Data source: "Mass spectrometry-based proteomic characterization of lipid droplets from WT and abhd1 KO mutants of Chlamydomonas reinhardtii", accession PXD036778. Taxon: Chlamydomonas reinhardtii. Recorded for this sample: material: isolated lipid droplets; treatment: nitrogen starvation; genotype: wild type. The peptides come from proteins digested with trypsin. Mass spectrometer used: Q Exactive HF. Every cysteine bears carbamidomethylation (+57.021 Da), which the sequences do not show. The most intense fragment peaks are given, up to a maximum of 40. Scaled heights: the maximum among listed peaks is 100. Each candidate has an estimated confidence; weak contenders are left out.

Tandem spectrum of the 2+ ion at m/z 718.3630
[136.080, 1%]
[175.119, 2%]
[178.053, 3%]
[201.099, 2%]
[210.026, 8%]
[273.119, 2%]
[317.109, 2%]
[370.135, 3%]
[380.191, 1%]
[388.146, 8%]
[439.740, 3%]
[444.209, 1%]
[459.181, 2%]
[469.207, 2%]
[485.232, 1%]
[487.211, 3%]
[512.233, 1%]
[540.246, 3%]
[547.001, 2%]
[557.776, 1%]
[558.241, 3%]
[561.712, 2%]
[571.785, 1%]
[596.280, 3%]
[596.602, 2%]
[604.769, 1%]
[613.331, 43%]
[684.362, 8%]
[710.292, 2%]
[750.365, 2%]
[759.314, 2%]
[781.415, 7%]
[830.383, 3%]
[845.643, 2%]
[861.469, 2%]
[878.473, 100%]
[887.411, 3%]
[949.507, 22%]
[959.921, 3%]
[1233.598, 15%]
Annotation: {"y6": 613.331, "y7": 684.362, "y8": 781.415, "y9": 878.473, "y9++": 439.740, "y10": 949.507, "b4": 317.109, "b5": 388.146, "b6": 487.211, "b7": 558.241, "b5-H2O": 370.135, "b6-H2O": 469.207, "b7-H2O": 540.246, "int SGGA": 273.119, "int PGPQ": 380.191}
Suggested sequence: DSGGAVAPPAPGPQSK, 0.90
Modifications: none
Molecular formula: C61H98N18O22
Theoretical neutral mass: 1434.7103 Da
Precursor error: +0.8 ppm
Matched intensity: 76%
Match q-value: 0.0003
Protein match: Protein kinase domain-containing protein (CHLRE_03g176400v5, A0A2K3DXF0)
Protein positions: 10-25
Species: Chlamydomonas reinhardtii
Observed mass: 1434.711 Da
Order taken from the database: D1-G4, P11-K16